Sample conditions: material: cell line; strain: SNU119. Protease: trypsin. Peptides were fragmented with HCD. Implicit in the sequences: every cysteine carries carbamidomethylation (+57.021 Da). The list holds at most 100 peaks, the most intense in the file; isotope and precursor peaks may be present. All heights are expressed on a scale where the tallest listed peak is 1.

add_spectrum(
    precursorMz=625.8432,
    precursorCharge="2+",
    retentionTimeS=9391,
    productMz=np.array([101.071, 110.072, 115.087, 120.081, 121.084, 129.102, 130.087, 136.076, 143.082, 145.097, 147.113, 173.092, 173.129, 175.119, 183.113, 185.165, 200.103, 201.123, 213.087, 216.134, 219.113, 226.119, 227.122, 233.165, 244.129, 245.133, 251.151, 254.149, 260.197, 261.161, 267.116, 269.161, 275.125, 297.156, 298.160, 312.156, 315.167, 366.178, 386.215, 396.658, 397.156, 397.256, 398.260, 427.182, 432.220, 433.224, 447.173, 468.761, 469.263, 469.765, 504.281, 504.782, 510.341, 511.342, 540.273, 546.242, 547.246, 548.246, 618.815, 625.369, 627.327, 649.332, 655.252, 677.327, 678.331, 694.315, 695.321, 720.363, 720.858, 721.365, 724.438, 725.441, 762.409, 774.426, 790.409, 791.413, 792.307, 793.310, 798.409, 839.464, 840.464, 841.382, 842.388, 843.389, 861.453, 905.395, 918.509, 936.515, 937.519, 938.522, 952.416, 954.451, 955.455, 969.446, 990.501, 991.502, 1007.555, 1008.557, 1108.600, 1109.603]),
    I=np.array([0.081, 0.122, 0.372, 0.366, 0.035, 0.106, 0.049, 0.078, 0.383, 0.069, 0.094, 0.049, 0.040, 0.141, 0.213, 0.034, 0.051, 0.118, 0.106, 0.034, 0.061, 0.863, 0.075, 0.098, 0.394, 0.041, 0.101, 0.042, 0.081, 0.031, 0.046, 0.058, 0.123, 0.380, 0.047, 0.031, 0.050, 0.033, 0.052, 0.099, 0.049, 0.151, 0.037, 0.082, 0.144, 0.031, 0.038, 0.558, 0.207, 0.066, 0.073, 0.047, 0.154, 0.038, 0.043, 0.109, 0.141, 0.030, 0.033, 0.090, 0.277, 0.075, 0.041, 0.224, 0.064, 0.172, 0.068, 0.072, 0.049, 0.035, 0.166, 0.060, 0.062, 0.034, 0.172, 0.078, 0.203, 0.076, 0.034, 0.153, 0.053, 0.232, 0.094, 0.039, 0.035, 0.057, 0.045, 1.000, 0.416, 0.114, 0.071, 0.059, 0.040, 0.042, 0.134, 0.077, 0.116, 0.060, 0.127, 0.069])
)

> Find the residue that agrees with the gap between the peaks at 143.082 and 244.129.
Peak-to-peak difference 101.047; matches threonine (T), residue mass 101.048.

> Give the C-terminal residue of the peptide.
K, lysine.

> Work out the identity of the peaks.
147.113 y1 +K
260.197 y2 +L
397.256 y3 +H
510.341 y4 +L
724.438 y6 +VD
839.464 y7 +D
936.515 y8 +P
468.761 y8²⁺
1007.555 y9 +A
504.281 y9²⁺
1108.600 y10 +T
143.082 b1 +(carb)-V
244.129 b2 +T
315.167 b3 +A
129.102 y1-H2O
130.087 y1-NH3
918.509 y8-H2O
226.119 b2-H2O
297.156 b3-H2O
115.087 a1
216.134 a2
145.097 int. TA-CO
173.092 int. TA
213.087 int. PD
251.151 int. LH
312.156 int. PDV
366.178 int. DLH
427.182 int. PDVD
677.327 int. PDVDLH
110.072 imm. H
227.122 b2-H2O isotope
245.133 b2 isotope
298.160 b3-H2O isotope
398.260 y3 isotope
469.263 y8²⁺ isotope
469.765 y8²⁺ 2nd isotope
504.782 y9²⁺ isotope
511.342 y4 isotope
678.331 int. PDVDLH isotope
725.441 y6 isotope
840.464 y7 isotope
937.519 y8 isotope
938.522 y8 2nd isotope
1008.557 y9 isotope
1109.603 y10 isotope

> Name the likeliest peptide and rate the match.
(carb)-VTAPDVDLHLK, 99%

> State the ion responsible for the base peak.
m/z 936.515 is assigned as y8, that is, the last 8 residues (PDVDLHLK), charge 1+.